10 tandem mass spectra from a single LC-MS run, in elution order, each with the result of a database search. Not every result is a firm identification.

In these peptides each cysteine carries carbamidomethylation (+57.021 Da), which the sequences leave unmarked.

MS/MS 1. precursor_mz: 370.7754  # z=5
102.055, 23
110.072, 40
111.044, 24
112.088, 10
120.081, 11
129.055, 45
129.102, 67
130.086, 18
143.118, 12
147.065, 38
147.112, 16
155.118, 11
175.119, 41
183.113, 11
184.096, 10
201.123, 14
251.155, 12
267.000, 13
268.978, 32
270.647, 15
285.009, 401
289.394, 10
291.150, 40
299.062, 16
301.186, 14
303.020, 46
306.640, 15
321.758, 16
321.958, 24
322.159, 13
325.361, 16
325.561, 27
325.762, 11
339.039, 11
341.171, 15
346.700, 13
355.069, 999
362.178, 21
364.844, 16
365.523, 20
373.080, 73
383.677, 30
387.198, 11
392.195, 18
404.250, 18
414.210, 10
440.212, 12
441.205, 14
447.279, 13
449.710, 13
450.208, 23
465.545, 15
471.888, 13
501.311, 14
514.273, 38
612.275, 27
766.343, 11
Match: unknown

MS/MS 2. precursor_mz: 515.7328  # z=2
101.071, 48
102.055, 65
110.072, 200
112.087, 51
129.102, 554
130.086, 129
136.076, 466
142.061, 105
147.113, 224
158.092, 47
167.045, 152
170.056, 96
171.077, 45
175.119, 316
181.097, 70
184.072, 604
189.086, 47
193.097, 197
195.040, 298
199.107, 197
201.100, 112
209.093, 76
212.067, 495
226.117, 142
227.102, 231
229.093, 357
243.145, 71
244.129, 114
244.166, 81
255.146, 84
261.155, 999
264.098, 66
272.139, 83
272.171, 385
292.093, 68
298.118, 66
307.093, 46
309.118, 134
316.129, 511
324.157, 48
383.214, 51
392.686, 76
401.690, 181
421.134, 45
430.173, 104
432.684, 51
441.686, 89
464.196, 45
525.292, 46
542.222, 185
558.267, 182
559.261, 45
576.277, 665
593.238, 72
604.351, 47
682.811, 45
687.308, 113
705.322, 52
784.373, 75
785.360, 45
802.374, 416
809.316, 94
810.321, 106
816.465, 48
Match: unidentified

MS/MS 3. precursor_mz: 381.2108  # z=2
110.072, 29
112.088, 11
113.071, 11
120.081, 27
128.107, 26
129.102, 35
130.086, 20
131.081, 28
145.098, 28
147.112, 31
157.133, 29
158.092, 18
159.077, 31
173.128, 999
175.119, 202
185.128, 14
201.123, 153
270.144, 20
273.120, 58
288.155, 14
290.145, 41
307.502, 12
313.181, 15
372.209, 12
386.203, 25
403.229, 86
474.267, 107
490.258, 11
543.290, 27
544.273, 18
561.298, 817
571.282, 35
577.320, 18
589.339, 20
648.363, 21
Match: none found

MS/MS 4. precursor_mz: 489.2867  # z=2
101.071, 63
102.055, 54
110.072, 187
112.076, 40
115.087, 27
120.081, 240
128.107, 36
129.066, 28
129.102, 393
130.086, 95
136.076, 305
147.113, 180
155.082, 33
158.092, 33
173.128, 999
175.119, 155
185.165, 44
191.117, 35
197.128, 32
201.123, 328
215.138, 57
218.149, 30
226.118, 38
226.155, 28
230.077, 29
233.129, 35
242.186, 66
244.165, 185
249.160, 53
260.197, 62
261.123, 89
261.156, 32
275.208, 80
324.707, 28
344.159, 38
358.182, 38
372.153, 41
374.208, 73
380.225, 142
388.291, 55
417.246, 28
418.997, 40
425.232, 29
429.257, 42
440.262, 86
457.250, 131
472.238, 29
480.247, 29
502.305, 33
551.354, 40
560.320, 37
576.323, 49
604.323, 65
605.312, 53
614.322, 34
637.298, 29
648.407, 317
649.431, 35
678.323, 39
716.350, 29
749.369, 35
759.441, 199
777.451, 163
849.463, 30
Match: SIEPYLKK
Certainty: 0.95
Molecular formula: C46H76N10O13
Protein match: Succinate dehydrogenase [ubiquinone] iron-sulfur subunit, mitochondrial (Sdhb, Q9CQA3)
Ion assignments:
- 173.128: a(2)
- 129.102: y(1)-18
- 201.123: b(2)
- 648.407: y(5)
- 136.076: imm(Y)
- 759.441: y(6)-18
- 147.113: y(1)
- 777.451: y(6)
- 380.225: y(6)-18^2+
- 130.086: y(1)-17
- 261.123: int. PY
- 275.208: y(2)
- 374.208: int. PYL
- 242.186: int. LK
- 388.291: y(3)
- 102.055: imm(E)
- 551.354: y(4)
- 233.129: int. PY-28
- 502.305: int. PYLK
- 324.707: y(5)^2+

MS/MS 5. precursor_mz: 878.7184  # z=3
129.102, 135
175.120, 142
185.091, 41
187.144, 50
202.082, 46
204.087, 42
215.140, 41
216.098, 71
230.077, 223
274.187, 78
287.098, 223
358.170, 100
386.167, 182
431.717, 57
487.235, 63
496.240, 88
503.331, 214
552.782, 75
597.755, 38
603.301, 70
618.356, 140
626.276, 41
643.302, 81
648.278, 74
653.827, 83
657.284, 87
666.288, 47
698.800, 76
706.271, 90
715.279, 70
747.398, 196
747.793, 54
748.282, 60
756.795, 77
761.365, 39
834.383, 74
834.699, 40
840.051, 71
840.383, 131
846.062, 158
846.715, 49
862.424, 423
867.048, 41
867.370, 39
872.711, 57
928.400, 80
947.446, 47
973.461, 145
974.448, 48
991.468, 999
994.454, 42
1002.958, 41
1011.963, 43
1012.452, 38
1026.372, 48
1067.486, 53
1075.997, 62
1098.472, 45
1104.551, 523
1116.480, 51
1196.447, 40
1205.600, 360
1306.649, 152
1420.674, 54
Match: unassigned

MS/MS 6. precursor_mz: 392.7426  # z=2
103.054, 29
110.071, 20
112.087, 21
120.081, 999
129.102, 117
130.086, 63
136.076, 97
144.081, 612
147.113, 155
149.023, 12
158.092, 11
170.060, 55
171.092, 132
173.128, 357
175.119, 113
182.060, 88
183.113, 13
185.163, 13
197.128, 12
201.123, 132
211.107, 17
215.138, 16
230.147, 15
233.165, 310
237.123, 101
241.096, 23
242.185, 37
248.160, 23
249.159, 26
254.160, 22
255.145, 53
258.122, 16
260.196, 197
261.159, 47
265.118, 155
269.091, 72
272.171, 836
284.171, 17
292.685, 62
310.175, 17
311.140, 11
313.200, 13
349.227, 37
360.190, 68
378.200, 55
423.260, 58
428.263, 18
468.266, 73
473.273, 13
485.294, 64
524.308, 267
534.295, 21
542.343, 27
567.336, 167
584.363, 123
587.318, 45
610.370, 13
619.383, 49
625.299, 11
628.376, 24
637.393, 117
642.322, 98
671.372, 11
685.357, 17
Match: no reliable match

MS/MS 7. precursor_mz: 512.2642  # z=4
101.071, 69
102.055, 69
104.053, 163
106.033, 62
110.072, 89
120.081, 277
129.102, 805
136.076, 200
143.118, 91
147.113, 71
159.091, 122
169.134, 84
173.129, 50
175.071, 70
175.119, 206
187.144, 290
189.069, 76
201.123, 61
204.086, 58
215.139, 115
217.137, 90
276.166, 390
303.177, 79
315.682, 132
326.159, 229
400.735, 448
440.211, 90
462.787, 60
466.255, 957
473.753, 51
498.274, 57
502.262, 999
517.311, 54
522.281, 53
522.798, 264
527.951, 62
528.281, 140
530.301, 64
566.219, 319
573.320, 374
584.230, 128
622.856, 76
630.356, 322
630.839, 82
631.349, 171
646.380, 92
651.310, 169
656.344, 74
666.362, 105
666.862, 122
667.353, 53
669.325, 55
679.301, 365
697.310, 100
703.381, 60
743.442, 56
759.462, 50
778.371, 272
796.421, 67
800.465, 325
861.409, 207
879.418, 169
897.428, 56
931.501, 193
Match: not identified

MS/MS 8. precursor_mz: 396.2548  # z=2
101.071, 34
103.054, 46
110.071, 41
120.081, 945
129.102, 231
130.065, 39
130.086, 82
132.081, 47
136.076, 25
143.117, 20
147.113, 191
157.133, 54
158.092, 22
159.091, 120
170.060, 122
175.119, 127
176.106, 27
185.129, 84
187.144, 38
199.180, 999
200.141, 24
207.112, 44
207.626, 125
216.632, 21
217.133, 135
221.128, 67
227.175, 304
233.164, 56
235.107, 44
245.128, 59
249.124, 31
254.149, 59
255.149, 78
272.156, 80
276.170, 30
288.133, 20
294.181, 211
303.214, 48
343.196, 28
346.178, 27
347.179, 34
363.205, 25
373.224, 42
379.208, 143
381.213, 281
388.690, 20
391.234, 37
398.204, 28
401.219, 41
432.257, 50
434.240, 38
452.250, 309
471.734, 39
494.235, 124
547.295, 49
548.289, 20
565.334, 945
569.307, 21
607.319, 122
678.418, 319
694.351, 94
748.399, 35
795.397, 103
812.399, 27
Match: LLLASFK
Certainty: 0.95
Molecular formula: C39H66N8O9
Protein match: Syntaxin-8 (Stx8, O88983)
Ion assignments:
- 199.180: a(2)
- 565.334: y(5)
- 120.081: imm(F)
- 678.418: y(6)
- 452.250: y(4)
- 227.175: b(2)
- 381.213: y(3)
- 129.102: y(1)-18
- 294.181: y(2)
- 147.113: y(1)
- 185.129: int. LA
- 130.086: y(1)-17
- 157.133: int. LA-28
- 235.107: int. SF
- 207.112: int. SF-28
- 434.240: y(4)-18
- 276.170: y(2)-18
- 363.205: y(3)-18

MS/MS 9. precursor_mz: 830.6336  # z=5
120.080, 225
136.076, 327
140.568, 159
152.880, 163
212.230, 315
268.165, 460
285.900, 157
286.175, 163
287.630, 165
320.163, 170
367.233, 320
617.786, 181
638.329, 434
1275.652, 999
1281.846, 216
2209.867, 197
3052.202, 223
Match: no confident match

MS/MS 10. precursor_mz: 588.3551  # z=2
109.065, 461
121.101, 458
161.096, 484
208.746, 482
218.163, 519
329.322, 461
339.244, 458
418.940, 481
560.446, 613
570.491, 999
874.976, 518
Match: unassigned

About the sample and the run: Biological source: Mus musculus. Conditions of this sample: genotype: wild type; material: forebrain; extract: integral membrane fraction (carbonate-extracted); time: adult. The proteins were cleaved with trypsin.